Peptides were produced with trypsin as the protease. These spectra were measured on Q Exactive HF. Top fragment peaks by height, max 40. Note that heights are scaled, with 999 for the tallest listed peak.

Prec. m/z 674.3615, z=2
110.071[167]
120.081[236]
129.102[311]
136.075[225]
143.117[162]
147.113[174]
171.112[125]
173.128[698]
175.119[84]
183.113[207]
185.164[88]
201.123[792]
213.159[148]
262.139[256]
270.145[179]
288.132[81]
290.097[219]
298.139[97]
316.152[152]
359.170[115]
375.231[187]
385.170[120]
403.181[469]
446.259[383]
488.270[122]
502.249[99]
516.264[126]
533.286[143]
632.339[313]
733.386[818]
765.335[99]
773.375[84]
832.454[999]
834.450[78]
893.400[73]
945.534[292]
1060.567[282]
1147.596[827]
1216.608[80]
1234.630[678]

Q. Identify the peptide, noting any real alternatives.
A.
  ISSDIVTWALDK (prob. 0.99)

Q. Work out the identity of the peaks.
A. 147.113: y1, 262.139: y2, 446.259: y4, 632.339: y5, 733.386: y6, 832.454: y7, 945.534: y8, 1060.567: y9, 1147.596: y10, 1234.630: y11, 201.123: b2, 403.181: b4, 516.264: b5, 129.102: y1-H2O, 1216.608: y11-H2O, 183.113: b2-H2O, 270.145: b3-H2O, 385.170: b4-H2O, 173.128: a2, 488.270: a5, 185.164: internal IV-CO, 213.159: internal IV, 288.132: internal TW, 290.097: internal SSD, 298.139: internal SDI-H2O, 316.152: internal SDI, 359.170: internal TWA